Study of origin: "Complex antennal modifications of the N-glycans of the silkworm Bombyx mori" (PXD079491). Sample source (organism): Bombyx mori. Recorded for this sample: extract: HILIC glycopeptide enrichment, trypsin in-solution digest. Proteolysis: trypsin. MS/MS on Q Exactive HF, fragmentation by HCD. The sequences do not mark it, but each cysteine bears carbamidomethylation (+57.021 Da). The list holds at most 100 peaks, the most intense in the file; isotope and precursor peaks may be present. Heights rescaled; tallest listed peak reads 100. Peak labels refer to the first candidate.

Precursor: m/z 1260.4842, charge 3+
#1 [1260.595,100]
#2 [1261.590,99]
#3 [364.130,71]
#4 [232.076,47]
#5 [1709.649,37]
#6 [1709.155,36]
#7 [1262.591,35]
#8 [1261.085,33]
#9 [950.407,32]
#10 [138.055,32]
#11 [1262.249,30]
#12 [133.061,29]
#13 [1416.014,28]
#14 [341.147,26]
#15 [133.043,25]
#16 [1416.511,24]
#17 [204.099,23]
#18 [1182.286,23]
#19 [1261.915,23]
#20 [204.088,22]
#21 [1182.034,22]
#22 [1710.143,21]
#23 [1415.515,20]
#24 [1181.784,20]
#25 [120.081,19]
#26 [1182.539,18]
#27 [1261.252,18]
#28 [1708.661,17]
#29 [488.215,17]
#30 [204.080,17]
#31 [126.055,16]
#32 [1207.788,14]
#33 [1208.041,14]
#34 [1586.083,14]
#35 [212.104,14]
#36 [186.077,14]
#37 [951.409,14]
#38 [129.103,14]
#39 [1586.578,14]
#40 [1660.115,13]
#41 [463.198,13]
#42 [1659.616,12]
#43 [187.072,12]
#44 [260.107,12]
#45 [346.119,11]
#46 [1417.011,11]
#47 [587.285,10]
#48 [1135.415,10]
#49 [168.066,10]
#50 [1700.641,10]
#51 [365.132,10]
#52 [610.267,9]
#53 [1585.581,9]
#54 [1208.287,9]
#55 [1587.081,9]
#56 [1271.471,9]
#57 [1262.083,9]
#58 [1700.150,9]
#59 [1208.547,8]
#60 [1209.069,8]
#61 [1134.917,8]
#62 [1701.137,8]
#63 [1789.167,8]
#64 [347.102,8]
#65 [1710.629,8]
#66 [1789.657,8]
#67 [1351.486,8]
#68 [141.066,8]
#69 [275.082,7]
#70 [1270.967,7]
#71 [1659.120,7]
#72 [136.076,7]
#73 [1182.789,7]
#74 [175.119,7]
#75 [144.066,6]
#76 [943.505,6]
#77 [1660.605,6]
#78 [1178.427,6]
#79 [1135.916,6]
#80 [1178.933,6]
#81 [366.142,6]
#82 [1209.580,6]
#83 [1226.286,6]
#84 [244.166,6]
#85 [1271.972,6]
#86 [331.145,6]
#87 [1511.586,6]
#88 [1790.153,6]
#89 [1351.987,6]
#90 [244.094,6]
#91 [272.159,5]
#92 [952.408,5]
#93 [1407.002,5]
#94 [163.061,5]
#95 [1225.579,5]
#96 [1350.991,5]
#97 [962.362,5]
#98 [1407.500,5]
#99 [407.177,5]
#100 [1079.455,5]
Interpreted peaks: 120.08 imm. F, 133.04 imm. C(cam), 133.06 y1, 141.07 b2-H2O, 187.07 y2-NH3, 204.08 int(CA-CO), 204.10 y2, 212.10 int(PN), 232.08 int(CA), 244.09 int(NE), 244.17 a3, 260.11 int(VC), 272.16 b3, 275.08 int(CN), 331.15 int(VCA), 341.15 int(EPN), 346.12 y3-H2O, 347.10 y3-NH3, 364.13 y3, 365.13 y3 13C, 407.18 int(FVC), 463.20 y4, 488.22 int(PNEF), 587.29 int(PNEFV), 610.27 y5, 950.41 y8, 951.41 y8 13C, 952.41 y8 13C2, 962.36 b17(2+), 1079.46 y9, 1134.92 b21(2+), 1135.42 b21(2+) 13C, 1135.92 b21(2+) 13C2, 1178.43 b22(2+), 1178.93 b22(2+) 13C, 1207.79 y32(3+), 1270.97 b24(2+), 1271.47 b24(2+) 13C, 1271.97 b24(2+) 13C2, 1350.99 b25(2+), 1351.49 b25(2+) 13C, 1351.99 b25(2+) 13C2, 1407.00 b26-NH3(2+), 1407.50 b26-NH3(2+) 13C, 1415.52 b26(2+), 1416.01 b26(2+) 13C, 1416.51 b26(2+) 13C2, 1417.01 b26(2+) 13C3, 1511.59 y13, 1585.58 b29(2+), 1586.08 b29(2+) 13C, 1586.58 b29(2+) 13C2, 1587.08 b29(2+) 13C3, 1659.12 b30(2+), 1659.62 b30(2+) 13C, 1660.12 b30(2+) 13C2, 1660.61 b30(2+) 13C3, 1700.15 b31-NH3(2+), 1700.64 b31-NH3(2+) 13C, 1701.14 b31-NH3(2+) 13C2, 1708.66 b31(2+), 1709.16 b31(2+) 13C, 1709.65 b31(2+) 13C2, 1710.14 b31(2+) 13C3
Candidate sequences:
- SAICNSVFDCADHSDEDGCGASGQCEPNEFVCAN (99%)
Mass error: +8.9 ppm | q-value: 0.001 | Precursor neutral mass: 3778.431 Da | Specificity: one end was not made by the enzyme